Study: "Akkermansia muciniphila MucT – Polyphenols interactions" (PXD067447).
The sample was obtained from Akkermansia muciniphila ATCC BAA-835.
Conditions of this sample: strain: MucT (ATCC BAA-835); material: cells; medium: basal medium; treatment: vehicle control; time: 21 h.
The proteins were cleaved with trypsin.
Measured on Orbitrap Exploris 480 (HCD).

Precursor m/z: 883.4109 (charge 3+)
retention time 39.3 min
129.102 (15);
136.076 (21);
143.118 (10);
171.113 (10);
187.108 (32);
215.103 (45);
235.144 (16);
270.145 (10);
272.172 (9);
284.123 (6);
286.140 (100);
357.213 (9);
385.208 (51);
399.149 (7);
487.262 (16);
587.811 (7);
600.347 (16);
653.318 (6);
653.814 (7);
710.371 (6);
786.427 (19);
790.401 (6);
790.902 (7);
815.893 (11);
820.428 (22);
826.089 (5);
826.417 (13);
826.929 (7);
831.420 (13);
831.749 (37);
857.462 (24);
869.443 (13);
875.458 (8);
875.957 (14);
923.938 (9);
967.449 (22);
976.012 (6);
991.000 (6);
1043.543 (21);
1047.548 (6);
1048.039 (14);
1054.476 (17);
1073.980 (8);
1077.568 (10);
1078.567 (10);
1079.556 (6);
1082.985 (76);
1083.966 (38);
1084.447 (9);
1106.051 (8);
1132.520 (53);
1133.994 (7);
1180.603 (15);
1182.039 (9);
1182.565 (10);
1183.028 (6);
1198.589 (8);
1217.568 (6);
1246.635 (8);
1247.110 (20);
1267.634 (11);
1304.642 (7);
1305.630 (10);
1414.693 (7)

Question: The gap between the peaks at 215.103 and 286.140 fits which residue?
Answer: That is a gap of 71.037, so it matches alanine (A) (residue mass 71.037).

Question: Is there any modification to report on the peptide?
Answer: Reportable modification: yes; propionamide on C7.

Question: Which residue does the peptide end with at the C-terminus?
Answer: Residue: arginine (R).

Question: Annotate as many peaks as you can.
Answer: 143.12 [internal-VA-CO], 171.11 [internal-VA], 187.11 [a2+], 215.10 [b2+], 272.17 [y2+], 286.14 [b3+], 357.21 [a4+], 385.21 [b4+], 487.26 [y4+], 600.35 [y5+], 786.43 [y6+], 815.89 [y13++], 857.46 [y7+], 923.94 [y15++], 967.45 [y16++], 1043.54 [y8+], 1054.48 [y17++], 1073.98 [y18-H2O++], 1082.99 [y18++], 1132.52 [y19++], 1180.60 [y9+], 1182.04 [y20++], 1217.57 [y21++], 1267.63 [y10+], 1414.69 [y11+]

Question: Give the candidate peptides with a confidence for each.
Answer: DVAVVGC[+71.0371]STDSEFSHWAWINTPR
Conf.: high, 90%

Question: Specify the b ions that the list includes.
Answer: b2, b3 and b4.

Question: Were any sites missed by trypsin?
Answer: Zero.

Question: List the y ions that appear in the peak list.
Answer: y2, y4, y5, y6, y7, y8, y9, y10, y11, y13, y15, y16, y17, y18, y19, y20 and y21.

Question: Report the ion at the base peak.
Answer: m/z 286.140, ion b3+, the first 3 residues (DVA), charge 1+.